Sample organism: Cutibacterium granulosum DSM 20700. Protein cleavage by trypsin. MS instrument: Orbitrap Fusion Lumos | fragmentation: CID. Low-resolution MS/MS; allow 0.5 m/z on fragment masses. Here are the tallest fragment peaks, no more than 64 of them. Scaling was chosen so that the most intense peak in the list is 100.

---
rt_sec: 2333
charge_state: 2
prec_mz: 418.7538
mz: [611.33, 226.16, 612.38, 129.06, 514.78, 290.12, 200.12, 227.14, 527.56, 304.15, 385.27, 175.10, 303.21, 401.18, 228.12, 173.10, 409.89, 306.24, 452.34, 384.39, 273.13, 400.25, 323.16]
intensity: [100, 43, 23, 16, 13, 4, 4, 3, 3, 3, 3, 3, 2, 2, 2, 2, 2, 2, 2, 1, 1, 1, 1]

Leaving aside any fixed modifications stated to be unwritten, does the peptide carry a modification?
No, none to report.

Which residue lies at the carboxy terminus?
Arginine (R)

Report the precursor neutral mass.
835.493 Da, which is the difference m/z − 1.00728 multiplied by 2.

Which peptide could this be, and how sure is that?
1. PKPEPLR | 95%

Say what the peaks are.
y1 175.10
b2 226.16
y3 385.27
b4 452.34
y5 611.33
y5 13C 612.38

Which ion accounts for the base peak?
m/z 611.33 is identified as y5, representing the last 5 residues (PEPLR), charge 1+.

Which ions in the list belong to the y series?
y1, y3 and y5.

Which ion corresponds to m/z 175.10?
At m/z 175.10 the ion is y1, which denotes the last residue (R), charge 1+.

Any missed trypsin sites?
Count: 0.